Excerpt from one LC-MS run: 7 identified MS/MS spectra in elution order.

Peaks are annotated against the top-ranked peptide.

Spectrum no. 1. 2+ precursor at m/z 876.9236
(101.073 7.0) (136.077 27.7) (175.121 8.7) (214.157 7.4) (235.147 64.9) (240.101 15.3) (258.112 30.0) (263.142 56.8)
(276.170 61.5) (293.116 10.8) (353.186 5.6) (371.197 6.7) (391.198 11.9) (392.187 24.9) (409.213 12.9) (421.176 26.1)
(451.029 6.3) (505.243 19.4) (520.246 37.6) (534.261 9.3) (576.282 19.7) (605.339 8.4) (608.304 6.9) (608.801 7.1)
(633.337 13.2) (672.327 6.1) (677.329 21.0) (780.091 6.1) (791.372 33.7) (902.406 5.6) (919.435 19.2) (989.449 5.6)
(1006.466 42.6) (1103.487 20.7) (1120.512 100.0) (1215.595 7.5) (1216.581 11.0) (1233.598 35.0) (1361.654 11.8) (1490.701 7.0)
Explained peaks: {"175.121": "y1 +R", "276.170": "y2 +T", "391.198": "y3 +D", "505.243": "y4 +N", "576.282": "y5 +A", "677.329": "y6 +T", "791.372": "y7 +N", "919.435": "y8 +Q", "1006.466": "y9 +S", "1120.512": "y10 +N", "1233.598": "y11 +I", "1361.654": "y12 +Q", "1490.701": "y13 +E", "263.142": "b2 +VY", "392.187": "b3 +E", "520.246": "b4 +Q", "633.337": "b5 +I", "902.406": "y8-NH3", "989.449": "y9-NH3", "1103.487": "y10-NH3", "1215.595": "y11-H2O", "1216.581": "y11-NH3", "672.327": "y12-H2O++", "235.147": "a2", "605.339": "a5", "240.101": "internal-EQ-H2O", "258.112": "internal-EQ", "293.116": "internal-YE", "353.186": "internal-EQI-H2O", "371.197": "internal-EQI", "421.176": "internal-YEQ", "534.261": "internal-YEQI", "101.073": "imm. Q", "136.077": "imm. Y"}
Likeliest peptide: VYEQINSQNTANDTR - 99%
Theoretical neutral mass: 1751.8075 Da
Precursor mass error: +14.4 ppm
Protein match: Peptide ABC transporter substrate-binding protein (KII88_08875, A0AB35G295)
Protein's organism: Leuconostoc gelidum
Residues whose order the peaks leave open: V1-Y2

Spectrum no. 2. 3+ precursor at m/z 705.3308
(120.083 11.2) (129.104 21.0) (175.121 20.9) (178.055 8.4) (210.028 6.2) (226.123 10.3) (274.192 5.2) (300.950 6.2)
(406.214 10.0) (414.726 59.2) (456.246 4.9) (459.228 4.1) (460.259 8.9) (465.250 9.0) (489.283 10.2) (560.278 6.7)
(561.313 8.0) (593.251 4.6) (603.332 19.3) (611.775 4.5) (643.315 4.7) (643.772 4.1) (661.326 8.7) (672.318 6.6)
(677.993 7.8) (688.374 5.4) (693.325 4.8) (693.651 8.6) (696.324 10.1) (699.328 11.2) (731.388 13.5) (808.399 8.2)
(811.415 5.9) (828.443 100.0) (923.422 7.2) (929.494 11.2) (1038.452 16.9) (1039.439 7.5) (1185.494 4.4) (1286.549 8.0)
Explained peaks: {"175.121": "y1 +R", "274.192": "y2 +V", "489.283": "y4 +SQ", "603.332": "y5 +N", "731.388": "y6 +Q", "828.443": "y7 +P", "414.726": "y7++", "929.494": "y8 +T", "465.250": "y8++", "459.228": "b4", "560.278": "b5 +T", "661.326": "b6 +T", "808.399": "b7 +F", "923.422": "b8 +D", "1038.452": "b9 +D", "1185.494": "b10 +M(ox)", "593.251": "b10++", "1286.549": "b11 +T", "643.772": "b11++", "811.415": "y7-NH3", "406.214": "y7-NH3++", "456.246": "y8-H2O++", "226.123": "b2-NH3", "643.315": "b6-H2O", "699.328": "precursor-H2O+++", "120.083": "imm. F"}
Likeliest peptide: KNSETTFDDM(ox)TPQNSQVR - 99%
Theoretical neutral mass: 2112.9382 Da
Precursor mass error: +15.3 ppm
Protein match: 6-phospho-beta-glucosidase (KII88_03065, A0AB35FY45)
Protein's organism: Leuconostoc gelidum
Residues whose order the peaks leave open: K1-E4, S15-Q16

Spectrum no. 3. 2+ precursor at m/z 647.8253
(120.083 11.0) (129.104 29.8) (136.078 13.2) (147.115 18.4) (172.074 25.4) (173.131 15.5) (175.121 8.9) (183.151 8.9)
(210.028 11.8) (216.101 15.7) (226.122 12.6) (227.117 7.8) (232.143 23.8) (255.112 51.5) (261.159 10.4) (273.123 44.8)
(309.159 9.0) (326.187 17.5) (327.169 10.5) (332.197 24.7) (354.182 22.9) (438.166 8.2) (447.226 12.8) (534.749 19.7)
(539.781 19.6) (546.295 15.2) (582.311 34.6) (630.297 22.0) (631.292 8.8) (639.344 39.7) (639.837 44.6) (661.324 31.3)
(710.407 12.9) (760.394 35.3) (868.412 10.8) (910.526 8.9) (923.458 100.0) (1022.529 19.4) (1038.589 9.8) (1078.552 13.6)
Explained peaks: {"147.115": "y1 +K", "332.197": "y3 +GQ", "447.226": "y4 +D", "546.295": "y5 +V", "661.324": "y6 +D", "760.394": "y7 +V", "923.458": "y8 +Y", "1022.529": "y9 +V", "172.074": "b2 +GN", "273.123": "b3 +T", "129.104": "y1-H2O", "255.112": "b3-H2O", "354.182": "b4-H2O", "216.101": "internal-NT", "136.078": "imm. Y"}
Likeliest peptide: GNTVYVDVDGQK - 99%
Theoretical neutral mass: 1293.6201 Da
Precursor mass error: +12.3 ppm
Residues whose order the peaks leave open: G1-N2, G10-Q11
Further peaks fit a co-eluting peptide: QEQSLKPFYR [z=2] - y1 175.121, y4 582.311, y5 710.407, y7 910.526, y8 1038.589

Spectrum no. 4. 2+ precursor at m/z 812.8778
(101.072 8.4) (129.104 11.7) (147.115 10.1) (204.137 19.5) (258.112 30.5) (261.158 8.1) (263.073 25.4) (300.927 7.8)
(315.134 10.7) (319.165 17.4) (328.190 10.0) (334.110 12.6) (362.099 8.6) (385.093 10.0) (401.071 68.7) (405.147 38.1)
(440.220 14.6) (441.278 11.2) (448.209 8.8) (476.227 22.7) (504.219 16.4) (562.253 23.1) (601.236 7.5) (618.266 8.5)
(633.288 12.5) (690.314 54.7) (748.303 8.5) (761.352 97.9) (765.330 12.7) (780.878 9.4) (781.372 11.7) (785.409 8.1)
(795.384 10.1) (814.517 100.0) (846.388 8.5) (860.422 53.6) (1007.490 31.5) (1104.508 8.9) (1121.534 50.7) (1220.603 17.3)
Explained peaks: {"147.115": "y1 +K", "204.137": "y2 +G", "319.165": "y3 +D", "448.209": "y4 +E", "562.253": "y5 +N", "633.288": "y6 +A", "690.314": "y7 +G", "761.352": "y8 +A", "860.422": "y9 +V", "1007.490": "y10 +F", "1121.534": "y11 +N", "1220.603": "y12 +V", "258.112": "b3 +AAD", "405.147": "b4 +M(ox)", "504.219": "b5 +V", "618.266": "b6 +N", "765.330": "b7 +F", "129.104": "y1-H2O", "1104.508": "y11-NH3", "440.220": "b5-CH4SO", "601.236": "b6-NH3", "748.303": "b7-NH3", "846.388": "b8-H2O", "780.878": "precursor-CH4SO++", "263.073": "internal-DM(ox)", "315.134": "internal-ANE", "334.110": "internal-ADM(ox)"}
Likeliest peptide: AADM(ox)VNFVAGANEDGK - 99%
Theoretical neutral mass: 1623.7199 Da
Precursor mass error: +13.0 ppm
Protein match: Proline--tRNA ligase (proS, A0AB35G0Z0)
Protein's organism: Leuconostoc gelidum
Residues whose order the peaks leave open: A1-D3

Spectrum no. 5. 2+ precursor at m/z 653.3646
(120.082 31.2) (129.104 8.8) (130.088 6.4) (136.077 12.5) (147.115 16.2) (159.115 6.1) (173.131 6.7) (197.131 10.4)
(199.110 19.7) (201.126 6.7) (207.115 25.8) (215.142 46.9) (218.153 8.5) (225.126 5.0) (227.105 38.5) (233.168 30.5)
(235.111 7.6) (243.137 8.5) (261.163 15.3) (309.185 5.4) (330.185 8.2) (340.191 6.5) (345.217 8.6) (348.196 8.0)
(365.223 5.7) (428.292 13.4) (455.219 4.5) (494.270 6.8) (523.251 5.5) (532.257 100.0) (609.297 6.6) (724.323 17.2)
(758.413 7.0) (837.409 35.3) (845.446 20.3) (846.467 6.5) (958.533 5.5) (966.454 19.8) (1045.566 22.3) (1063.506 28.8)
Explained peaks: {"147.115": "y1 +K", "218.153": "y2 +A", "428.292": "y4 +PL", "758.413": "y7 +SNE", "845.446": "y8 +S", "958.533": "y9 +L", "1045.566": "y10 +S", "261.163": "b2 +LF", "348.196": "b3 +S", "129.104": "y1-H2O", "130.088": "y1-NH3", "201.126": "y2-NH3", "330.185": "b3-H2O", "233.168": "a2", "120.082": "imm. F"}
Likeliest peptide: LFSLSSNEPLAK - 99%
Theoretical neutral mass: 1304.6976 Da
Precursor mass error: +13.0 ppm
Residues whose order the peaks leave open: L1-F2, S6-E8, P9-L10
Further peaks fit a co-eluting peptide: ELPEIDDEFAK [z=2] - b2 243.137, b3 340.191, y3 365.223, y4 494.270, y5 609.297, y6 724.323, y7 837.409, y8 966.454, y9 1063.506

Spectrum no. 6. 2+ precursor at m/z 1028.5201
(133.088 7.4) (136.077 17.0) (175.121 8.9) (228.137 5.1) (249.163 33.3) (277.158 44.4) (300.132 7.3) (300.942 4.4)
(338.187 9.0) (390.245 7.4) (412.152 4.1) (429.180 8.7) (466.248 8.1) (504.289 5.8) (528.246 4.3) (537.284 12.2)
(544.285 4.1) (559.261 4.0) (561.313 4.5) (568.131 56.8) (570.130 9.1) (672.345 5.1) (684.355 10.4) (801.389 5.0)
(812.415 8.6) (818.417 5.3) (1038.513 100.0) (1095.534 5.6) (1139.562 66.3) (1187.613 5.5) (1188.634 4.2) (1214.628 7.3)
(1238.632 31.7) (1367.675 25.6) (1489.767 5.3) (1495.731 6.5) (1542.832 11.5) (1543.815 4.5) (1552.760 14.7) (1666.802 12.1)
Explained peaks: {"175.121": "y1 +R", "338.187": "y2 +Y", "466.248": "y3 +Q", "537.284": "y4 +A", "684.355": "y5 +F", "812.415": "y6 +Q", "1038.513": "y8 +PE", "1139.562": "y9 +T", "1238.632": "y10 +V", "1367.675": "y11 +E", "1495.731": "y12 +Q", "1552.760": "y13 +G", "1666.802": "y14 +N", "277.158": "b2 +YL", "390.245": "b3 +I", "504.289": "b4 +N", "561.313": "b5 +G", "818.417": "b7 +QE", "544.285": "b5-NH3", "672.345": "b6-NH3", "801.389": "b7-NH3", "249.163": "a2", "228.137": "internal-IN", "300.132": "internal-NGQ", "429.180": "internal-NGQE", "136.077": "imm. Y"}
Likeliest peptide: YLINGQEVTPEQFAQYR - 99%
Theoretical neutral mass: 2055.0062 Da
Precursor mass error: +9.5 ppm
Residues whose order the peaks leave open: Y1-L2, P10-E11

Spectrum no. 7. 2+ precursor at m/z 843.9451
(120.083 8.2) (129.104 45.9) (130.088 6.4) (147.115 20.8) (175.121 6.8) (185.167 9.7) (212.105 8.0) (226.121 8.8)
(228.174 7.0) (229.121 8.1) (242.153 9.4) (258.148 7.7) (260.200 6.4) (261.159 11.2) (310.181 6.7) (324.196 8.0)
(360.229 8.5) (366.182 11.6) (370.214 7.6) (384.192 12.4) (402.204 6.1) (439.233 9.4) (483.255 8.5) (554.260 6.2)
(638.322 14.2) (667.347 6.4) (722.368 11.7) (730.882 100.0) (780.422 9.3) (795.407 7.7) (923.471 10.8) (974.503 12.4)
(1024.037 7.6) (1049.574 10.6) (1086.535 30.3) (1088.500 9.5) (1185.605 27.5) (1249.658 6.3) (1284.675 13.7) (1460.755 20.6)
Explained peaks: {"175.121": "y1 +R", "439.233": "y3 +YT", "554.260": "y4 +D", "667.347": "y5 +L", "795.407": "y6 +Q", "923.471": "y7 +Q", "1086.535": "y8 +Y", "1185.605": "y9 +V", "1284.675": "y10 +V", "402.204": "b5", "226.121": "b3-H2O", "384.192": "b5-H2O", "258.148": "internal-VSA", "370.214": "internal-QQL"}
Likeliest peptide: GSVSAVVYQQLDYTR picked at isotope +1 - 90%
Theoretical neutral mass: 1684.8420 Da
Residues whose order the peaks leave open: G1-A5, Y13-T14

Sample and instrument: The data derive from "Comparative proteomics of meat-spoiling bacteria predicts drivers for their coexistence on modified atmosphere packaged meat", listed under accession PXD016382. Sample details: material: bacterial cells; medium: meat simulation medium; time: exponential growth phase. For digestion, trypsin was used. MS2 spectra: HCD, acquired on Q Exactive HF-X.